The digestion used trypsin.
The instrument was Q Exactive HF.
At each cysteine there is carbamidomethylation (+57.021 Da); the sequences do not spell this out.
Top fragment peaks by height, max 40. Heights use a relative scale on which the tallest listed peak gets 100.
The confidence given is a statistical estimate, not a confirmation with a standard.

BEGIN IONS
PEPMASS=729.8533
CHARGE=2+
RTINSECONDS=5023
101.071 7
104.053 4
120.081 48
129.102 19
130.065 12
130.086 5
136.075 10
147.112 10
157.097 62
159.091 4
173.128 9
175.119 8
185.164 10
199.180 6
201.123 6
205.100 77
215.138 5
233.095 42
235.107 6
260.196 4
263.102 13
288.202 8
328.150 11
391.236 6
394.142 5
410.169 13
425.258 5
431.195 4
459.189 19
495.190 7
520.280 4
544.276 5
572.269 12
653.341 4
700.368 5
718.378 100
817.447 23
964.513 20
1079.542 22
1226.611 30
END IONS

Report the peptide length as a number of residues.
12 residues.

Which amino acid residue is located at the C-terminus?
Lysine, symbol K.

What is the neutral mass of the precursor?
By the relation M = (m/z − 1.00728) × 2, M is 1457.692 Da.

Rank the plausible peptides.
1. TMFDFVPTEMIK (very high, 99%)

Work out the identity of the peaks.
104.053 immonium M | 120.081 immonium F | 129.102 y1-18 | 130.086 y1-17 | 147.112 y1 | 205.100 a2 | 233.095 b2 | 235.107 internal FD-28 | 260.196 y2 | 263.102 internal FD | 328.150 internal PTE | 391.236 y3 | 394.142 internal MFD | 410.169 internal FDF | 459.189 internal PTEM | 495.190 b4 | 520.280 y4 | 572.269 internal PTEMI | 700.368 y6-18 | 718.378 y6 | 817.447 y7 | 964.513 y8 | 1079.542 y9 | 1226.611 y10

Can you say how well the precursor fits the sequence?
The error is -1.0 ppm, given a calculated m/z of 729.8540.

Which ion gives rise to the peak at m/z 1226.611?
Ion y10 is the peak at m/z 1226.611: the last 10 residues (FDFVPTEMIK), charge 1+.